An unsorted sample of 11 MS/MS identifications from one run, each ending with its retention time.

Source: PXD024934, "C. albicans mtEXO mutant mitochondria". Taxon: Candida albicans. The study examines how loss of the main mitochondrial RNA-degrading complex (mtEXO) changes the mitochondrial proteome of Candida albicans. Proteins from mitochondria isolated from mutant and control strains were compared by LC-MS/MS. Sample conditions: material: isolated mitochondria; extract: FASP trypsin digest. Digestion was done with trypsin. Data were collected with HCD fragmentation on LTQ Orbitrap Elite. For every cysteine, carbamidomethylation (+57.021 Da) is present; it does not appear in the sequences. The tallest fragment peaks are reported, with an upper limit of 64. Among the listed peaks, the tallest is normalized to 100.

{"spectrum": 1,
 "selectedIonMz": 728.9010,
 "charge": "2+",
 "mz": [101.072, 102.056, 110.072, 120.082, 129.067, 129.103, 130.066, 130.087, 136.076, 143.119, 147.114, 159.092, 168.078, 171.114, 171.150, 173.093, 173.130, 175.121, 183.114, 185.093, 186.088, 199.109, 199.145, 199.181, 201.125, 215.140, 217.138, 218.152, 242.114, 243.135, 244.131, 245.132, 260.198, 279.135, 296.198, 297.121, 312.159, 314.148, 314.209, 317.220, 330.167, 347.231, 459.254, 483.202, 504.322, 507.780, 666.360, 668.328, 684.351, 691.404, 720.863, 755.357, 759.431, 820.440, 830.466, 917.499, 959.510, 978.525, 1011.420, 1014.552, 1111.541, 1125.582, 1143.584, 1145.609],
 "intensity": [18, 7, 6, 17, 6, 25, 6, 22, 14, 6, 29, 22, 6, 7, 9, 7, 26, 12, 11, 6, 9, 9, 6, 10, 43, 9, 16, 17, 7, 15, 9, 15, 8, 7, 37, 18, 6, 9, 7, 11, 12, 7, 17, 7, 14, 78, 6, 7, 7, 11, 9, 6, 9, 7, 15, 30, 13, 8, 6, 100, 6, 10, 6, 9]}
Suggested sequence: ISIEPPEGSSISLK
Certainty: 0.99
Alternatives: -
Peak assignments: 102.06 = immonium E | 129.10 = y(1)-18 | 130.09 = y(1)-17 | 147.11 = y(1) | 173.13 = a(2) | 183.11 = b(2)-18 | 201.13 = b(2) | 215.14 = internal IE-28 | 243.14 = internal IE | 260.20 = y(2) | 296.20 = b(3)-18 | 312.16 = internal SIE-18 | 314.21 = b(3) | 330.17 = internal SIE | 347.23 = y(3) | 459.25 = y(9)^2 | 507.78 = y(10)^2 | 691.40 = y(7) | 820.44 = y(8) | 917.50 = y(9) | 1014.55 = y(10) | 1125.58 = y(11)-18
Probably mixed in: QGQWEAAEEIVAK, 2+, precursor 729.87. Ions: 186.09 = b(2) | 218.15 = y(2) | 314.15 = b(3) | 317.22 = y(3) | 759.43 = y(7) | 830.47 = y(8) | 959.51 = y(9)
Elution time: 89.6 minutes

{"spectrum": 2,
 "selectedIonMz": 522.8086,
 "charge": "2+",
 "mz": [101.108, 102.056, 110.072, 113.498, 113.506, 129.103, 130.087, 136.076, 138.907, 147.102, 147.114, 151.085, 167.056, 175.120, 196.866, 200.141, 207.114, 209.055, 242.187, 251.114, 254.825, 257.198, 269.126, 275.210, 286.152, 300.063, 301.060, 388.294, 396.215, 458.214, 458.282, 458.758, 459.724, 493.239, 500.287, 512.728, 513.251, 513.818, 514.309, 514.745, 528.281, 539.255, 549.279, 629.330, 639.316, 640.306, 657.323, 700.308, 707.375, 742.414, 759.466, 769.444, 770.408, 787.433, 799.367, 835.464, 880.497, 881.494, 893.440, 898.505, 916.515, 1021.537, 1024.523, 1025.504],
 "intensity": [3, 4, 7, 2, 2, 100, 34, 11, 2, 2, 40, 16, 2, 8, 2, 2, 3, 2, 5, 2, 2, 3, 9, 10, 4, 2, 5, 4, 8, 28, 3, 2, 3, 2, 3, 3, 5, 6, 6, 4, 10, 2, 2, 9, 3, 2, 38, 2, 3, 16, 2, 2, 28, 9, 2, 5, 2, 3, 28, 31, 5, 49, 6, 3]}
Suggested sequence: ERLEELKK
Certainty: 0.99
Alternatives: -
Peak assignments: 101.11 = immonium K | 102.06 = a(1) | 129.10 = y(1)-18 | 130.09 = y(1)-17 | 147.11 = y(1) | 257.20 = y(2)-18 | 269.13 = b(2)-17 | 275.21 = y(2) | 286.15 = b(2) | 388.29 = y(3) | 500.29 = a(4) | 528.28 = b(4) | 629.33 = a(5) | 639.32 = b(5)-18 | 657.32 = b(5) | 742.41 = a(6) | 759.47 = y(6) | 770.41 = b(6) | 880.50 = b(7)-18 | 898.51 = b(7)
Elution time: 24.2 minutes

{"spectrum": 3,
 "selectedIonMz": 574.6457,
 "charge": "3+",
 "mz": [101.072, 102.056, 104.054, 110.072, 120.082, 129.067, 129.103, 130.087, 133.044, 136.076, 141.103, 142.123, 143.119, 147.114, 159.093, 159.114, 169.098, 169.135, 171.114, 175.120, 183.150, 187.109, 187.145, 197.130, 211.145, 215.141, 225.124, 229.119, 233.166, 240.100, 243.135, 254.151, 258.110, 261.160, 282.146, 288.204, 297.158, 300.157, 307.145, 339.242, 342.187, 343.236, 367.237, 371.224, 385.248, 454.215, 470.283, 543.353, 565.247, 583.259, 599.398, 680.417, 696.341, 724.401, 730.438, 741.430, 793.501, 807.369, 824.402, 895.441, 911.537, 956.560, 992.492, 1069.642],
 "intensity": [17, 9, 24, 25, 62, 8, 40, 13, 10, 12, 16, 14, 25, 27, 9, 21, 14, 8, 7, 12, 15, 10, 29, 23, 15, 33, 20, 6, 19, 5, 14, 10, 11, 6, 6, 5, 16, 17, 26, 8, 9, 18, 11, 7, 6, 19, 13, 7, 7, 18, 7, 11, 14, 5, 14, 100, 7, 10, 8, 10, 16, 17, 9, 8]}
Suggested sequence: FIKPIMPAQIEFCK
Certainty: 0.99
Alternatives: -
Peak assignments: 101.07 = immonium Q | 102.06 = immonium E | 104.05 = immonium M | 120.08 = immonium F | 129.10 = y(1)-18 | 130.09 = y(1)-17 | 133.04 = immonium C(cam) | 147.11 = y(1) | 233.17 = a(2) | 261.16 = b(2) | 297.16 = internal PAQ | 307.15 = y(2) | 339.24 = internal IKP | 342.19 = internal PIM | 454.22 = y(3) | 470.28 = internal KPIM | 565.25 = y(4)-18 | 583.26 = y(4) | 599.40 = b(5) | 696.34 = y(5) | 730.44 = b(6) | 807.37 = y(6)-17 | 824.40 = y(6) | 895.44 = y(7) | 992.49 = y(8)
Elution time: 100.6 minutes

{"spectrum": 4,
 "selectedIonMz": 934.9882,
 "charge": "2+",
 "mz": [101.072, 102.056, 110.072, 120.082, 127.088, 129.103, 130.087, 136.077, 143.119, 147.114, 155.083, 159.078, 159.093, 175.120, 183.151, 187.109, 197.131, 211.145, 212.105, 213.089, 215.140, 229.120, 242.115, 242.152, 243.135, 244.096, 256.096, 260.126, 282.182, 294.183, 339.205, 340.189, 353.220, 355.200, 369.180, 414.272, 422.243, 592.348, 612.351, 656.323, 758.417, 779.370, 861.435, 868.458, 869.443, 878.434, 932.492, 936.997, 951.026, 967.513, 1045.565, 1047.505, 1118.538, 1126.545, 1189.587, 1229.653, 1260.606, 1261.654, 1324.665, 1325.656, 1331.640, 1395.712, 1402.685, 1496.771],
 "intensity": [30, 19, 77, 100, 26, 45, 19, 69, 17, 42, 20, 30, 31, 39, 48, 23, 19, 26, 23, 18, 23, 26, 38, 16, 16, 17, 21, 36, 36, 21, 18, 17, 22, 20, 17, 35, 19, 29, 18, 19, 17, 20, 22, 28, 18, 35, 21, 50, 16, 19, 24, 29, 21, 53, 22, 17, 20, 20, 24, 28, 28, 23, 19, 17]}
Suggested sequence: TGTLTAEDLVFEGLAGFK
Certainty: 0.99
Alternatives: -
Peak assignments: 102.06 = immonium E | 120.08 = immonium F | 129.10 = y(1)-18 | 130.09 = y(1)-17 | 147.11 = y(1) | 159.08 = b(2) | 242.12 = b(3)-18 | 242.15 = internal GLA | 260.13 = b(3) | 294.18 = y(2) | 355.20 = b(4)-18 | 422.24 = y(4) | 592.35 = y(6) | 656.32 = b(7)-18 | 868.46 = y(8) | 1395.71 = y(13) | 1496.77 = y(14)
Elution time: 162.3 minutes

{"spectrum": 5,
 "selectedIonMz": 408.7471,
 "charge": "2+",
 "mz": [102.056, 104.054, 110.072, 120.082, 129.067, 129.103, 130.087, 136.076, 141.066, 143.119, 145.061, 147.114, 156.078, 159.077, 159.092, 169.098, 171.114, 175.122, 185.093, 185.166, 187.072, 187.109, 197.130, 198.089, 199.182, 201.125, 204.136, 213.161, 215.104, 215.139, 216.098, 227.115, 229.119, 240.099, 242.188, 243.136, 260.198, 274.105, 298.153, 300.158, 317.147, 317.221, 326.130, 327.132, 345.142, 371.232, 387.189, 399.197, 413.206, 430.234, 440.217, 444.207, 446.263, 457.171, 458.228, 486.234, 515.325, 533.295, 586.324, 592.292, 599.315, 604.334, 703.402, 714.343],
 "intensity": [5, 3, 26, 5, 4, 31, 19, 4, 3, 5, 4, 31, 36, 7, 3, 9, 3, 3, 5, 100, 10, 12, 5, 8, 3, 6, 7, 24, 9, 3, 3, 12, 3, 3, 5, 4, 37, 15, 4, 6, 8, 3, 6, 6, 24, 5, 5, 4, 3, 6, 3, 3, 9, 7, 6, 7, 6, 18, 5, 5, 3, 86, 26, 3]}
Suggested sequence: IVASGELK
Certainty: 0.99
Alternatives: -
Peak assignments: 102.06 = immonium E | 129.10 = y(1)-18 | 130.09 = y(1)-17 | 141.07 = internal AS-18 | 143.12 = internal VA-28 | 145.06 = internal SG | 147.11 = y(1) | 159.08 = internal AS | 171.11 = internal VA | 185.17 = a(2) | 187.07 = internal GE | 198.09 = internal ASG-18 | 213.16 = b(2) | 215.14 = internal EL-28 | 216.10 = internal ASG | 242.19 = y(2)-18 | 243.14 = internal EL | 260.20 = y(2) | 274.11 = internal SGE | 300.16 = internal GEL | 345.14 = internal ASGE | 371.23 = b(4) | 387.19 = internal SGEL | 446.26 = y(4) | 533.30 = y(5) | 586.32 = y(6)-18 | 604.33 = y(6) | 703.40 = y(7)
Elution time: 32.2 minutes

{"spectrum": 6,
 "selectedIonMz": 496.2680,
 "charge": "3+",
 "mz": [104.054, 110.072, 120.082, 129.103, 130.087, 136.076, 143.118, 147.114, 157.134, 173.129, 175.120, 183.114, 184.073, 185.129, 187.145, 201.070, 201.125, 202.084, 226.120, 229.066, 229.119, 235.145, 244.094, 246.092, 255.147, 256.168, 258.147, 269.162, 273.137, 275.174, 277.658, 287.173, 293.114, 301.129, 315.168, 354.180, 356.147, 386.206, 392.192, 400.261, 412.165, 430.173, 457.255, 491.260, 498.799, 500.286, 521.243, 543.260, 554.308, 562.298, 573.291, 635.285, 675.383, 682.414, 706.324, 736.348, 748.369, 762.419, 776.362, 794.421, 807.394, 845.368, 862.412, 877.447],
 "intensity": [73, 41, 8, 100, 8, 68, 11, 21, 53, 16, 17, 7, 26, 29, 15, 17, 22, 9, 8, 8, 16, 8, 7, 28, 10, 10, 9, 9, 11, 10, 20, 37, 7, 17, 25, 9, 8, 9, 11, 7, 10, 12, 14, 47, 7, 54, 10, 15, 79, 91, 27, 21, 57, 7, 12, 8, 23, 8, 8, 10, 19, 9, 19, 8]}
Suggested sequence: HYEIYVKPGQPR
Certainty: 0.99
Alternatives: -
Peak assignments: 110.07 = immonium H | 136.08 = immonium Y | 175.12 = y(1) | 255.15 = y(2)-17 | 273.14 = a(2) | 277.66 = y(5)^2 | 301.13 = b(2) | 412.17 = b(3)-18 | 430.17 = b(3) | 457.26 = y(4) | 543.26 = b(4) | 554.31 = y(5) | 706.32 = b(5)
Probably mixed in: MNLNENMK, 2+, precursor 497.23. Ions: 147.11 = y(1) | 246.09 = b(2) | 521.24 = y(4) | 635.29 = y(5) | 748.37 = y(6) | 862.41 = y(7)
Elution time: 38.3 minutes

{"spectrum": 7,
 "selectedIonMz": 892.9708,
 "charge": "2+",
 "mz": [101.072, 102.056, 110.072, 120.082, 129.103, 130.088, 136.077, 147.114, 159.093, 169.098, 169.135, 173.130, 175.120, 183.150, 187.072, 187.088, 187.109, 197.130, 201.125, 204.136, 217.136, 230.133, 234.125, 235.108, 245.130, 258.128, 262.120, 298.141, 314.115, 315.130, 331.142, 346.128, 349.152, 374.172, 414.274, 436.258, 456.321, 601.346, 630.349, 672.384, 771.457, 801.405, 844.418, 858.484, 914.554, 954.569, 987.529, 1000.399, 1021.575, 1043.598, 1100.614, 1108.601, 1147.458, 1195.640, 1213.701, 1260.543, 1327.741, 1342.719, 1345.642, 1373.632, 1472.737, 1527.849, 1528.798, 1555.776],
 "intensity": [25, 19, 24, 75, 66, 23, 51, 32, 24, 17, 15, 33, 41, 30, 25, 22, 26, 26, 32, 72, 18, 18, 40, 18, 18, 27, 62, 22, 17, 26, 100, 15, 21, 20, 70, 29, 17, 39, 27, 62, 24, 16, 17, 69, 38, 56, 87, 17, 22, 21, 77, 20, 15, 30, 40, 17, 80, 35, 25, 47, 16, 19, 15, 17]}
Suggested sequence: AWGEQLLESVAGQQIR
Certainty: 0.99
Alternatives: -
Peak assignments: 101.07 = immonium Q | 102.06 = immonium E | 159.09 = immonium W | 175.12 = y(1) | 230.13 = a(2) | 258.13 = b(2) | 315.13 = internal GEQ | 601.35 = y(5) | 672.38 = y(6) | 771.46 = y(7) | 858.48 = y(8) | 987.53 = y(9) | 1100.61 = y(10) | 1213.70 = y(11)
Elution time: 131.3 minutes

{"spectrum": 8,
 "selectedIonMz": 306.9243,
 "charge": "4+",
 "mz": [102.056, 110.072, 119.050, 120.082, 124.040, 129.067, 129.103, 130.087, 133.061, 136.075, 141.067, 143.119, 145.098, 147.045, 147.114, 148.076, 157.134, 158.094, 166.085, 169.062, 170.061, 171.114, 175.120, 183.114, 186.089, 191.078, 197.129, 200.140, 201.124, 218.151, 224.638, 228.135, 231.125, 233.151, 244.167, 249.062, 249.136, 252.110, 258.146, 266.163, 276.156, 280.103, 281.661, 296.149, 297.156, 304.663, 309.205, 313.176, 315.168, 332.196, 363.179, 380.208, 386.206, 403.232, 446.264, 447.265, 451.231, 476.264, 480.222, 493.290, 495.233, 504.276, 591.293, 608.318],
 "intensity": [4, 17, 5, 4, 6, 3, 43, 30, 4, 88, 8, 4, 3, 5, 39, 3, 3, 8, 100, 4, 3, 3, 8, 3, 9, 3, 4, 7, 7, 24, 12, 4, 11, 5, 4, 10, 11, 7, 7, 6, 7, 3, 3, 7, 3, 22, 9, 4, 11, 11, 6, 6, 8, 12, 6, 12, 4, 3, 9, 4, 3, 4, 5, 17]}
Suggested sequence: KHNIDITANAK
Certainty: 0.99
Alternatives: -
Peak assignments: 110.07 = immonium H | 129.10 = y(1)-18 | 130.09 = y(1)-17 | 147.11 = y(1) | 200.14 = y(2)-18 | 201.12 = y(2)-17 | 218.15 = y(2) | 249.14 = b(2)-17 | 266.16 = b(2) | 296.15 = b(5)-17^2 | 304.66 = b(5)^2 | 315.17 = y(3)-17 | 332.20 = y(3) | 363.18 = b(3)-17 | 380.21 = b(3) | 386.21 = y(4)-17 | 403.23 = y(4) | 476.26 = b(4)-17 | 480.22 = internal HNID | 493.29 = b(4) | 504.28 = y(5) | 591.29 = b(5)-17 | 608.32 = b(5)
Elution time: 26.2 minutes

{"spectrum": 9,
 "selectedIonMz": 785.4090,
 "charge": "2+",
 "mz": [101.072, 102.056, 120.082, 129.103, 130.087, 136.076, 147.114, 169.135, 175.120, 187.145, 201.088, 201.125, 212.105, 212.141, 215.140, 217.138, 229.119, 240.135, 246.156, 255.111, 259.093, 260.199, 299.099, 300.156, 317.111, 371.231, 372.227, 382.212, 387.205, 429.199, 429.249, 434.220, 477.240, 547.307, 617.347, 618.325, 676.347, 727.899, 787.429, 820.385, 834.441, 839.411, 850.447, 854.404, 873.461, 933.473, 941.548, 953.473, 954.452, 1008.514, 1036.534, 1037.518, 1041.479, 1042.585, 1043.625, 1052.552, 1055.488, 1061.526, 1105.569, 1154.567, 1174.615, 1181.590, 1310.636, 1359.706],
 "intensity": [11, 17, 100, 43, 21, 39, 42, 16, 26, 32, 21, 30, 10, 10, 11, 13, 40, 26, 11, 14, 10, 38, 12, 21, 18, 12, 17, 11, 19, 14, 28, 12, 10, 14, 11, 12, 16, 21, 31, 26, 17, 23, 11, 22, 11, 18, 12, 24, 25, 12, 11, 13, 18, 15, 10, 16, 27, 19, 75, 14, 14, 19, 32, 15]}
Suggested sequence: DRPNLEEVVEELK
Certainty: 0.90
Alternatives: -
Peak assignments: 102.06 = immonium E | 129.10 = y(1)-18 | 130.09 = y(1)-17 | 147.11 = y(1) | 255.11 = b(2)-17 | 260.20 = y(2) | 371.23 = y(3)-18 | 477.24 = b(8)^2 | 727.90 = y(12)^2 | 854.40 = b(7) | 953.47 = b(8) | 1052.55 = b(9) | 1181.59 = b(10) | 1310.64 = b(11)
Probably mixed in: DSNFPSAFAQELSR, 2+, precursor 784.88. Ions: 175.12 = y(1) | 317.11 = b(3) | 850.45 = y(7) | 1008.51 = y(9) | 1105.57 = y(10)
Elution time: 114.1 minutes

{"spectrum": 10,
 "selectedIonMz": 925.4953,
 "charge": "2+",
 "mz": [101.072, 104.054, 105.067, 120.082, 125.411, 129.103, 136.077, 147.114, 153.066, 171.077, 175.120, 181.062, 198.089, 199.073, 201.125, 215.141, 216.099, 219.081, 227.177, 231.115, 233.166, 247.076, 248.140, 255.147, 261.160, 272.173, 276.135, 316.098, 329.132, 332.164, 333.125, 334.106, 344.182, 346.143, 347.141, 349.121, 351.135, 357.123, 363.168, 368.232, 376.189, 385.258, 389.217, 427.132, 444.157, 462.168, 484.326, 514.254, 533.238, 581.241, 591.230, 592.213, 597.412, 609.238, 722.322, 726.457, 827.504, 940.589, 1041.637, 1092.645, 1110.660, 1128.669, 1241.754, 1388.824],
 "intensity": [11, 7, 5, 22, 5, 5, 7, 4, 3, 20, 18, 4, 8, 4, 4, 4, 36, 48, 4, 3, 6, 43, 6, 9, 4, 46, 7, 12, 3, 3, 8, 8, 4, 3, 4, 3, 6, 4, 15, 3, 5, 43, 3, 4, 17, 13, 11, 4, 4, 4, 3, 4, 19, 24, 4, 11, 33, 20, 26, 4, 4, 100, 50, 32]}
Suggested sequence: DMSQFISTLTELVLPR
Certainty: 0.99
Alternatives: -
Peak assignments: 101.07 = immonium Q | 104.05 = immonium M | 120.08 = immonium F | 175.12 = y(1) | 198.09 = internal SQ-18 | 201.13 = internal IS | 215.14 = internal TL | 216.10 = internal SQ | 219.08 = a(2) | 233.17 = internal FI-28 | 247.08 = b(2) | 248.14 = internal QF-28 | 255.15 = y(2)-17 | 261.16 = internal FI | 272.17 = y(2) | 276.14 = internal QF | 316.10 = b(3)-18 | 329.13 = internal MSQ-18 | 334.11 = b(3) | 344.18 = internal LTE | 347.14 = internal MSQ | 363.17 = internal SQF | 368.23 = y(3)-17 | 385.26 = y(3) | 444.16 = b(4)-18 | 462.17 = b(4) | 484.33 = y(4) | 581.24 = a(5) | 591.23 = b(5)-18 | 592.21 = b(5)-17 | 597.41 = y(5) | 609.24 = b(5) | 722.32 = b(6) | 726.46 = y(6) | 827.50 = y(7) | 940.59 = y(8) | 1041.64 = y(9) | 1110.66 = y(10)-18 | 1128.67 = y(10) | 1241.75 = y(11) | 1388.82 = y(12)
Elution time: 172.6 minutes

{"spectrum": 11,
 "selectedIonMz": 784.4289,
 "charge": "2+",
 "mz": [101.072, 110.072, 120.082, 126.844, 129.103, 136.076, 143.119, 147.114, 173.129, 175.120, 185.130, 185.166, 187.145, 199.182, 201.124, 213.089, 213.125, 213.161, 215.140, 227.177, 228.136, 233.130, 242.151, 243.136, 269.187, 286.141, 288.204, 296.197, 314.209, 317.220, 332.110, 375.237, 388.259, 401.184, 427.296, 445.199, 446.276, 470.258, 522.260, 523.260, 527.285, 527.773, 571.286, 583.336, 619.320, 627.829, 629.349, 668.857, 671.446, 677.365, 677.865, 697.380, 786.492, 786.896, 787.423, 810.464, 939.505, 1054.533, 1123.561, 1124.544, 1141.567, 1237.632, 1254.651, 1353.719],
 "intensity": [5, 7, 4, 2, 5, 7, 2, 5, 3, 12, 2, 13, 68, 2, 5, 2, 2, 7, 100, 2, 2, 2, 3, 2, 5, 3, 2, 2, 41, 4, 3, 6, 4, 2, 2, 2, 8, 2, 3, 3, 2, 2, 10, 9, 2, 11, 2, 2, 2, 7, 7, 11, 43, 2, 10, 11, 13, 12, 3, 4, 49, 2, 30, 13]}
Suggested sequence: TLVISDELNHASIR
Certainty: 0.99
Alternatives: -
Peak assignments: 110.07 = immonium H | 173.13 = internal IS-28 | 175.12 = y(1) | 185.17 = internal LV-28 | 187.15 = a(2) | 201.12 = internal IS | 213.16 = internal LV | 215.14 = b(2) | 228.14 = internal LN | 243.14 = internal EL | 288.20 = y(2) | 296.20 = b(3)-18 | 314.21 = b(3) | 332.11 = internal SDE | 375.24 = y(3) | 427.30 = b(4) | 445.20 = internal ISDE | 446.28 = y(4) | 470.26 = y(8)^2 | 527.77 = y(9)^2 | 571.29 = y(10)^2 | 583.34 = y(5) | 619.32 = y(11)-17^2 | 627.83 = y(11)^2 | 629.35 = b(6) | 668.86 = y(12)-17^2 | 677.37 = y(12)^2 | 677.87 = y(12)^2 isotope | 697.38 = y(6) | 810.46 = y(7) | 939.51 = y(8) | 1054.53 = y(9) | 1123.56 = y(10)-18 | 1124.54 = y(10)-17 | 1141.57 = y(10) | 1237.63 = y(11)-17 | 1254.65 = y(11) | 1353.72 = y(12)
Elution time: 78.2 minutes